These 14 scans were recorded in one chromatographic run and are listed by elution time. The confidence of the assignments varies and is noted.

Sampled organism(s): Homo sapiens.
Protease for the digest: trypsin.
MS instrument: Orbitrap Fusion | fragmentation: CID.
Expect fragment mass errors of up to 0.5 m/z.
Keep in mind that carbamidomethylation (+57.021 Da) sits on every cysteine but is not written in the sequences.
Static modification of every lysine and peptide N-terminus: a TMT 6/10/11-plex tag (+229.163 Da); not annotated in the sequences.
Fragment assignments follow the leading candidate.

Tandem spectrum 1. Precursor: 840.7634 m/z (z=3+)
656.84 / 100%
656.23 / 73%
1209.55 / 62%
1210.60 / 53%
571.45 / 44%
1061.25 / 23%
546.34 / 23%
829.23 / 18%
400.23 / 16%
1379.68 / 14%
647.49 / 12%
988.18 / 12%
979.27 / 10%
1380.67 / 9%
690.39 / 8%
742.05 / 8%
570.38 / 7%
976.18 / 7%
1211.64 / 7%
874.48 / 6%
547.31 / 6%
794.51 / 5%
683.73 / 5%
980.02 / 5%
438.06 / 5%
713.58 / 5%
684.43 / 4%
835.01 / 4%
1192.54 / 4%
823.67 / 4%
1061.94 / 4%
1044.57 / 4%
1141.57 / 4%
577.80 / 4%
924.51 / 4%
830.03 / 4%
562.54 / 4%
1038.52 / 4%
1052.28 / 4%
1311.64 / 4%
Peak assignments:
546.34: y3
690.39: y5
874.48: y7
1044.57: y9
1141.57: y10
571.45: y10++
1311.64: y12
656.23: y12++
713.58: y13++
742.05: y14++
976.18: y19++
1061.25: y21++
400.23: b2
570.38: b4
924.51: b8
1038.52: b9
1209.55: b11
1379.68: b13
988.18: b20++
647.49: y12-H2O++
1192.54: b11-NH3
979.27: b20-H2O++
547.31: y3 iso1
1210.60: b11 iso1
1380.67: b13 iso1
Assignment: GLP(ox)GPP(ox)GSNGNP(ox)GPP(ox)GPSGSP(ox)GK, leaning, 65% or GLP(ox)GP(ox)PGSNGNP(ox)GPP(ox)GPSGSP(ox)GK, doubtful, 10%

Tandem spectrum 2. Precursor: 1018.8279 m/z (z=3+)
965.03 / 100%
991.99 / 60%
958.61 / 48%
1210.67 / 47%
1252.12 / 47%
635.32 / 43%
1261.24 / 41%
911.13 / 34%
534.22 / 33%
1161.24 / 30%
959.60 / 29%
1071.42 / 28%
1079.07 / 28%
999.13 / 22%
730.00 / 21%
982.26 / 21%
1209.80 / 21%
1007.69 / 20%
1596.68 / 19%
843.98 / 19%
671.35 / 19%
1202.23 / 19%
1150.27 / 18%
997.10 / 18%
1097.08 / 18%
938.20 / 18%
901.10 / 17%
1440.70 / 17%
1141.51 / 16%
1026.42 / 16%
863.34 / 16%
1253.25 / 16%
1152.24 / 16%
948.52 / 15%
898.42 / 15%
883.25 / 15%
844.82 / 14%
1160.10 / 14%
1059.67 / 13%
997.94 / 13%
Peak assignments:
534.22: y4
635.32: y5
863.34: y7
1026.42: y8
1596.68: y13
1079.07: y18++
898.42: b6
730.00: b11++
843.98: b13++
901.10: b14++
958.61: b15++
1161.24: b18++
1210.67: b19++
1261.24: b20++
1152.24: b18-H2O++
1252.12: b20-H2O++
1440.70: b23++ or b11-H2O
Assignment: QATAHCPNSYVNNNDIYQ(deam)VTPVYR, tentative, 50% or QATAHCPNSYVNNN(deam)DIYQVTPVYR, doubtful, 25%

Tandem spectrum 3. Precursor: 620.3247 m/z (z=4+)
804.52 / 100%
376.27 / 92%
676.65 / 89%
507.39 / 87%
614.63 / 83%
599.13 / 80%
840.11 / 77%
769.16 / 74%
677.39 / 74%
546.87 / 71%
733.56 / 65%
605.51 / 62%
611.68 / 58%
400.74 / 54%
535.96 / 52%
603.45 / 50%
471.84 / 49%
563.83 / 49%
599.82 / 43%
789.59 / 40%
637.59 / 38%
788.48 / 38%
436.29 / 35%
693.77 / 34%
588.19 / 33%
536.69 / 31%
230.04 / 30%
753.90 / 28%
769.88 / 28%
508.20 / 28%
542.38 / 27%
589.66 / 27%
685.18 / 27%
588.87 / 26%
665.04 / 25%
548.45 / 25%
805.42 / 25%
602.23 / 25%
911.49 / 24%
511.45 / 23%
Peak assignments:
511.45: y9++
676.65: y12++
733.56: y13++
769.16: y14++
804.52: y15++
536.69: y15+++
840.11: y16++
563.83: b11++
637.59: b12++
693.77: b13++
788.48: y7-H2O
603.45: y11++ or y17+++
Assignment: AAGAGNEAAALFLATNGAH(ox)VNHR, doubtful, 30% or AAGAGNEAAALFLATNGAHVNH(ox)R, doubtful, 5%

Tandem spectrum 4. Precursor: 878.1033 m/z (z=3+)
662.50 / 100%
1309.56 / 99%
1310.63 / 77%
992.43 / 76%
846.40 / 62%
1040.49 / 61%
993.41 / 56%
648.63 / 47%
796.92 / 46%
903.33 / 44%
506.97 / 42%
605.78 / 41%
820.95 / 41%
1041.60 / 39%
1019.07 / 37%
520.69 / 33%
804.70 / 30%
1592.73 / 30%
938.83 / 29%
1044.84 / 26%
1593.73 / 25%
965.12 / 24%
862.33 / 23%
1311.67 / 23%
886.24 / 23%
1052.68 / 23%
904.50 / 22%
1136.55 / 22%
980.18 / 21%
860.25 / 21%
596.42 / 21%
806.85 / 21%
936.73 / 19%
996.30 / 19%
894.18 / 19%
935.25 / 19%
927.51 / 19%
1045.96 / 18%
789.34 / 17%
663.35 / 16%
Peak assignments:
992.43: y10
1309.56: y13
1592.73: y16
796.92: y16++
894.18: y18++
846.40: b6
903.33: b7
1040.49: b8
520.69: b8++
605.78: b10++
662.50: b11++
820.95: b14++
1019.07: b18++
862.33: y9-NH3
1136.55: b9-NH3
596.42: y6 or y18+++
904.50: b7 iso1
993.41: y10 iso1
1041.60: b8 iso1
1310.63: y13 iso1
1593.73: y16 iso1
Assignment: GFP(ox)GLEGHP(ox)GLP(ox)GFP(ox)GPEGPP(ox)GPR, doubtful, 35%

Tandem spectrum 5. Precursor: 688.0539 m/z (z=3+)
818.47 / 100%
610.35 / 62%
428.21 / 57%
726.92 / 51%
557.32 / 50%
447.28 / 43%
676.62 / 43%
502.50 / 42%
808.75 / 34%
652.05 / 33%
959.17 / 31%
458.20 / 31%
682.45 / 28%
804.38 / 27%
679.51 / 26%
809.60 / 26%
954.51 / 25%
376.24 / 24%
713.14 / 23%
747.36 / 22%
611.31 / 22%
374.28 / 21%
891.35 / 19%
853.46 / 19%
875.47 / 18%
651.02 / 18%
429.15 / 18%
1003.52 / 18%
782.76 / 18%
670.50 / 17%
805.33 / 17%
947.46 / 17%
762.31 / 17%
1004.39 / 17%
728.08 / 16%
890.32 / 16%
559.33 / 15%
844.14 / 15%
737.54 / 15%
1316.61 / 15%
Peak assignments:
376.24: y1
447.28: y2
610.35: y3
747.36: y4
374.28: y4++
804.38: y5
875.47: y6
651.02: y10++
853.46: y14++
762.31: b5
890.32: b6
1003.52: b7
502.50: b7++
726.92: b12++
808.75: b13++
844.14: b14++ or y14-H2O++
611.31: y3 iso1
805.33: y5 iso1
Assignment: QAFADQLIAAGHYAK, confident, 99%
PTMs: only the fixed ones; Elemental formula: C89[13C]8H150N22[15N]2O25; Precursor error: -0.7 ppm; Cleavage: one end was not made by the enzyme

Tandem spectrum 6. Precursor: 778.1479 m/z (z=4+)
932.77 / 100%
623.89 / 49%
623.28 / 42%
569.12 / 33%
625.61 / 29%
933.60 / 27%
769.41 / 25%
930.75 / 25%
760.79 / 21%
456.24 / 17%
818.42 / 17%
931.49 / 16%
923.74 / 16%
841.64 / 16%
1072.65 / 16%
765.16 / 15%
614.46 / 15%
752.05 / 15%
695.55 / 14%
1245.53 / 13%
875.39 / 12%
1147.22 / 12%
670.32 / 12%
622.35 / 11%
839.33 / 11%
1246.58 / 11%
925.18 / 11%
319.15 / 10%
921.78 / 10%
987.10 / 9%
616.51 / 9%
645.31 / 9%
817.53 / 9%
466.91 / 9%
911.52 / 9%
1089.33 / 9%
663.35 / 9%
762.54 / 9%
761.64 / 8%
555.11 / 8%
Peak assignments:
319.15: y3
456.24: y4
670.32: y6
817.53: y7
466.91: y8++
1245.53: y11
623.28: y11++
930.75: y17++
1072.65: y20++
625.61: b9++
818.42: b13++
875.39: b14++
932.77: b15++
622.35: b15+++
1147.22: b19++
765.16: b19+++
569.12: b8++ or y5
1246.58: y11 iso1
Assignment: FLTHTHGLLGTLN(deam)NDPTDDFTLHSGR, tentative, 55% or FLTHTHGLLGTLNNDPTDDFTLHSGR via the M+1 peak, doubtful, 20% or FLTHTHGLLGTLNN(deam)DPTDDFTLHSGR, doubtful, 10%

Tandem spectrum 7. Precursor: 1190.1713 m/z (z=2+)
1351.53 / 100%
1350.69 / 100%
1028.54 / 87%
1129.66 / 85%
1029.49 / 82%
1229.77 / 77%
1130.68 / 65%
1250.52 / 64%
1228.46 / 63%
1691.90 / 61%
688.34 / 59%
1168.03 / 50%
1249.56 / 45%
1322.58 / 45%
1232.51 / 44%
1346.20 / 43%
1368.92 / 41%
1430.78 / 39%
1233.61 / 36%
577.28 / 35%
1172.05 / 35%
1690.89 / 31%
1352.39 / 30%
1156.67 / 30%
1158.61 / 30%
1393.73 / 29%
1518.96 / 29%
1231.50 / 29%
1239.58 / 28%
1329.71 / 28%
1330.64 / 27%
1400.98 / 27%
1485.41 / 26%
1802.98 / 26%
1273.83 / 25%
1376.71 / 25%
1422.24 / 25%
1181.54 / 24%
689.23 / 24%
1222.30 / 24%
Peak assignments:
577.28: y3
1028.54: y7
1129.66: y8
1329.71: y10
1430.78: y11
1690.89: y13
688.34: b5
1249.56: b10
1350.69: b11
1231.50: b10-H2O
1181.54: prec-NH3++
689.23: b5 iso1
1130.68: y8 iso1
1330.64: y10 iso1
1351.53: b11 iso1
Assignment: LSGSNPYTTVTPQIINSK via the M+1 peak, leaning, 80%

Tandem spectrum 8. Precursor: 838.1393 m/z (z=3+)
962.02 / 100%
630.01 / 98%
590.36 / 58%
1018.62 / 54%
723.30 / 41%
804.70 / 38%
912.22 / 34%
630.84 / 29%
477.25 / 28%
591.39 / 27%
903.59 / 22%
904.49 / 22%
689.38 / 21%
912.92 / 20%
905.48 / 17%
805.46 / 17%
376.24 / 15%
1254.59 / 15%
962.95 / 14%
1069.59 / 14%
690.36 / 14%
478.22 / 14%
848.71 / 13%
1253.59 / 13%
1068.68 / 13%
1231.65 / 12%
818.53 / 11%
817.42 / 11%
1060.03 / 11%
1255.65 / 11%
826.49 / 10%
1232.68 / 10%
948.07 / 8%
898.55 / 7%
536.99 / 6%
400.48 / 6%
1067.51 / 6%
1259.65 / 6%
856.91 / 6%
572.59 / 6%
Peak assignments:
376.24: y1
477.25: y2
590.36: y3
689.38: y4
904.49: y6
1067.51: y7
1253.59: y8
572.59: b6++
1259.65: b7
630.01: b7++
723.30: b8++
804.70: b9++
848.71: b10++
912.22: b11++
962.02: b12++
1018.62: b13++
903.59: b11-H2O++
1060.03: b14-H2O++
817.42: y5 or a3
591.39: y3 iso1
Assignment: KEEN(deam)LADWYSQVITK, leaning, 80%

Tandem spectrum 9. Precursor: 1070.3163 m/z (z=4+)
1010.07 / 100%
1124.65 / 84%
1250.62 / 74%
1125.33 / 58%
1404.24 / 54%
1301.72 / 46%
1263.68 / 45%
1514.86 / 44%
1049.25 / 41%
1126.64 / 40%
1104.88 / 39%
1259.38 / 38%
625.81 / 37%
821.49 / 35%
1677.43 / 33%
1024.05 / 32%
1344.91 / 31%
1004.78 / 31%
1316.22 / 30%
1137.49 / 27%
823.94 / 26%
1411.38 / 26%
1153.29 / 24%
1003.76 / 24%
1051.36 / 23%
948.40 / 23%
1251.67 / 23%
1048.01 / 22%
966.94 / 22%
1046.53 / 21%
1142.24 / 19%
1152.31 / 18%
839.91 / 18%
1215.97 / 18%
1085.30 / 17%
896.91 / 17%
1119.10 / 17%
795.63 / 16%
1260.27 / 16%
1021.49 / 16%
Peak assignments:
1250.62: y9
625.81: y9++
823.94: y14++
966.94: b15++
1137.49: b19++
1316.22: b23++
1344.91: b24++
896.91: b24+++
948.40: b26+++
1010.07: b28+++
1142.24: b32+++
1263.68: b35+++
1301.72: b36+++
795.63: y13++ or y23-H2O+++
821.49: b12++ or b21+++
1251.67: y9 iso1
Assignment: GDFFPPERPQQLPHGLGGIGMGLGPGGQPIDANHLNK via the M+1 peak, tentative, 60% or GDFFPPERPQQLPHGLGGIGMGLGPGGQ(deam)PIDANHLNK, doubtful, 15%

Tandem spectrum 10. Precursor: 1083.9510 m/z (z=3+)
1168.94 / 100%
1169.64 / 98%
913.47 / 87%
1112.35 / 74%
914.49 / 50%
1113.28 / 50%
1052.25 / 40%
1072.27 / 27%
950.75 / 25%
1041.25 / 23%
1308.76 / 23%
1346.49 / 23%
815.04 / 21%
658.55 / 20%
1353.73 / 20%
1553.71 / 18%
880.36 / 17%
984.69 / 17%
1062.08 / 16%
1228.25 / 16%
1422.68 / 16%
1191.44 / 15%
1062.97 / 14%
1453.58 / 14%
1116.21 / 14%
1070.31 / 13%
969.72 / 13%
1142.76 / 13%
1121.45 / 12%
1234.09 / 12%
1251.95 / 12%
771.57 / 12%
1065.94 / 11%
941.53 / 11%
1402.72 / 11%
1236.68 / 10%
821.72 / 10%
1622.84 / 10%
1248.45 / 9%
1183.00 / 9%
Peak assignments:
1169.64: y10
1622.84: y14
1346.49: y21++
1453.58: y23++
658.55: b4
771.57: b5
1041.25: b14++
1112.35: b16++
1168.94: b17++
1353.73: b21++
1251.95: b19-H2O++
1402.72: y22++ or b22++
Assignment: DTIVLLCKPEPELNAAIPSAN(deam)PAK, leaning, 65%

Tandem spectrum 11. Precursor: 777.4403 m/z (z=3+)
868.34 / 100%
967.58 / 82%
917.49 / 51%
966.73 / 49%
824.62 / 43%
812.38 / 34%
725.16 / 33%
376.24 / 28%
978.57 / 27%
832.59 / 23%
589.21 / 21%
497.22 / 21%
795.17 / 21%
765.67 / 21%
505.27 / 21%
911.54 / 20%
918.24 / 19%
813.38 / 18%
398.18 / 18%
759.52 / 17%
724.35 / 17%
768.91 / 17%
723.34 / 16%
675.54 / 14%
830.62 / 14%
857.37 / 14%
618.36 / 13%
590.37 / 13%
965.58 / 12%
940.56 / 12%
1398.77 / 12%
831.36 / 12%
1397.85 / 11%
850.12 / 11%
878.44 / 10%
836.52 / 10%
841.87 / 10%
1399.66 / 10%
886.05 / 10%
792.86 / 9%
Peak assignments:
398.18: y4
497.22: y5
724.35: y8
812.38: b8
675.54: b15++
725.16: b16++
768.91: b17++
832.59: b19++
868.34: b20++
917.49: b21++
759.52: b17-H2O++
813.38: b8 iso1
Assignment: AGAGLGGVPGVGGLGVSAGAVVPQPG, tentative, 60%

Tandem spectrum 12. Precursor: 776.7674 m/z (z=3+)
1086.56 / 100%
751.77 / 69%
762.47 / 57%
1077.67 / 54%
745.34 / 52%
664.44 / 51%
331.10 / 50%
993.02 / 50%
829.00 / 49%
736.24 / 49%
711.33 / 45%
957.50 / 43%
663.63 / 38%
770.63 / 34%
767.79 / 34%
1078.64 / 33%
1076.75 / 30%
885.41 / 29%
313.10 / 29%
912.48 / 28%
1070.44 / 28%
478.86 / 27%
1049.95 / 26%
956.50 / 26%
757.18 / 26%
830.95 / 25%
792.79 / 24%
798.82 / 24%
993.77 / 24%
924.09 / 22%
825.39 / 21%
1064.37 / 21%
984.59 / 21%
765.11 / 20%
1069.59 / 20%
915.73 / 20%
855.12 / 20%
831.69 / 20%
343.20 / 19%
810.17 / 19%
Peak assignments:
331.10: y2
957.50: y16++
993.02: y17++
343.20: b1
885.41: b6
956.50: b7
478.86: b7++
1069.59: b8
663.63: b10++
313.10: y2-H2O
711.33: b11-H2O++
767.79: b12-H2O++
757.18: b5 or y6-H2O
770.63: prec-H2O+++
Assignment: LAQQSQALQELISELDRR via the M+1 peak, tentative, 55%

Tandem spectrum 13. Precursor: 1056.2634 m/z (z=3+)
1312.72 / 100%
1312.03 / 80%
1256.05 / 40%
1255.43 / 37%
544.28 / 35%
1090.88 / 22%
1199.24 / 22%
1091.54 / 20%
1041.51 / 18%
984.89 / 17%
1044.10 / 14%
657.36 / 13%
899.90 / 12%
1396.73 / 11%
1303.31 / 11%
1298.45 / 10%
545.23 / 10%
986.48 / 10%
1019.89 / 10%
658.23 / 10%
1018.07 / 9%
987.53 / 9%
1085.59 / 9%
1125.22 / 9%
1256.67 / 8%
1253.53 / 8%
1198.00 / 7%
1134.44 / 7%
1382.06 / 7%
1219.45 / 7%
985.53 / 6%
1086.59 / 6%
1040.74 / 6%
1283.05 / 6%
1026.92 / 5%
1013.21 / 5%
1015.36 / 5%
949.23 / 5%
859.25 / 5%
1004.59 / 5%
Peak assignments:
544.28: y3
657.36: y4
986.48: y7
1085.59: y8
859.25: b6
949.23: b15++
984.89: b16++
1041.51: b17++
1090.88: b18++
1255.43: b21++
1312.03: b22++
1125.22: b19-H2O++
545.23: y3 iso1
1086.59: y8 iso1
Assignment: EQALSTLQLEHTSTQALVSELLPAK via the M+1 peak, doubtful, 30% or EQALSTLQLEHTSTQ(deam)ALVSELLPAK, doubtful, 25% or EQALSTLQ(deam)LEHTSTQALVSELLPAK, doubtful, 15% or EQ(deam)ALSTLQLEHTSTQALVSELLPAK, doubtful, 10%

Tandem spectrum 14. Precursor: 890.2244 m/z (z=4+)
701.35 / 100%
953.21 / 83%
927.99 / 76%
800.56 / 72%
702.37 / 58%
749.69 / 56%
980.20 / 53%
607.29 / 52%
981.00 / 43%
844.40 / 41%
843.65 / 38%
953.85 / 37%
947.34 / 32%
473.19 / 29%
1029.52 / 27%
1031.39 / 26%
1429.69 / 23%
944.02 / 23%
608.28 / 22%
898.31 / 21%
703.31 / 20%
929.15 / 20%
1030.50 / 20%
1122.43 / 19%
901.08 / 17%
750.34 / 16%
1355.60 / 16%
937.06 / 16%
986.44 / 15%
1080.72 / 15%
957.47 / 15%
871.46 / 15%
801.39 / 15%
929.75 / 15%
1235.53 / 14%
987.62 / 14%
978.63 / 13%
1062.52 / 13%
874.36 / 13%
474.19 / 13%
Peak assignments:
473.19: y2
701.35: y4
843.65: y14++
607.29: b3
957.47: b7
937.06: b16++
980.20: b17++
1029.52: b18++
1122.43: b20++
1429.69: b26++
1355.60: y11-NH3
871.46: b15-H2O++
927.99: b16-H2O++
608.28: b3 iso1
702.37: y4 iso1
Assignment: YTLPPGVDPTQ(deam)VSSSLSPEGTLTVEAPMPK, doubtful, 35% or YTLPPGVDPTQVSSSLSPEGTLTVEAPMPK via the M+1 peak, doubtful, 15%